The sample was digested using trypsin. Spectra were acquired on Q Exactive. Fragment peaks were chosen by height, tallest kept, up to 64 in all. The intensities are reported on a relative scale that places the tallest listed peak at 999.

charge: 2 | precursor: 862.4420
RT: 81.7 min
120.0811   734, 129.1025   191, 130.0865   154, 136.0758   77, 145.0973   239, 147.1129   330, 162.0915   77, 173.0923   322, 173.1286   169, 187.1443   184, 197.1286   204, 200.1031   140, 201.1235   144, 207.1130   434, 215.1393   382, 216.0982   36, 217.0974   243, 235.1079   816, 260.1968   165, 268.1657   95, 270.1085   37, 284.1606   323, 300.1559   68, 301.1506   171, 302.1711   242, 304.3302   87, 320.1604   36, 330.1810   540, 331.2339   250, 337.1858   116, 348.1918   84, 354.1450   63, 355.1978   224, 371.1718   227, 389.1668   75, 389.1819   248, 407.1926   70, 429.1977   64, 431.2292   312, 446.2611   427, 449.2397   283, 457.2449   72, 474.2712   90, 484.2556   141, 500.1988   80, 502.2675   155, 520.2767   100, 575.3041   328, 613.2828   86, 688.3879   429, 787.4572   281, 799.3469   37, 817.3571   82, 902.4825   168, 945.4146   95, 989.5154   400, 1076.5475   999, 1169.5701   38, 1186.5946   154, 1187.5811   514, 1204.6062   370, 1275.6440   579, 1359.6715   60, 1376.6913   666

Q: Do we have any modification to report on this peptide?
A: None.

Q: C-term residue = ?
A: K = lysine.

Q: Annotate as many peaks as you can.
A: 147.11 y1, 260.20 y2, 331.23 y3, 446.26 y4, 575.30 y5, 688.39 y6, 787.46 y7, 902.48 y8, 989.52 y9, 1076.55 y10, 1204.61 y11, 1275.64 y12, 1376.69 y13, 235.11 b2, 348.19 b3, 449.24 b4, 520.28 b5, 129.10 y1-H2O, 130.09 y1-NH3, 1186.59 y11-H2O, 1187.58 y11-NH3, 1359.67 y13-NH3, 217.10 b2-H2O, 330.18 b3-H2O, 431.23 b4-H2O, 502.27 b5-H2O, 207.11 a2, 145.10 internal TA-CO, 173.09 internal TA, 173.13 internal SI-CO, 187.14 internal IT-CO, 197.13 internal IT-H2O, 200.10 internal AQ, 201.12 internal SI, 215.14 internal IT, 216.10 internal QS, 284.16 internal SIT-H2O, 300.16 internal DAI, 301.15 internal TAQ, 302.17 internal SIT, 389.17 internal SSDV, 429.20 internal LEDA, 120.08 F immonium

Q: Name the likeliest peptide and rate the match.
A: {"FSITAQSSDVLEDAIK": "99%"}

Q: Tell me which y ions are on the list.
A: y1, y2, y3, y4, y5, y6, y7, y8, y9, y10, y11, y12 and y13.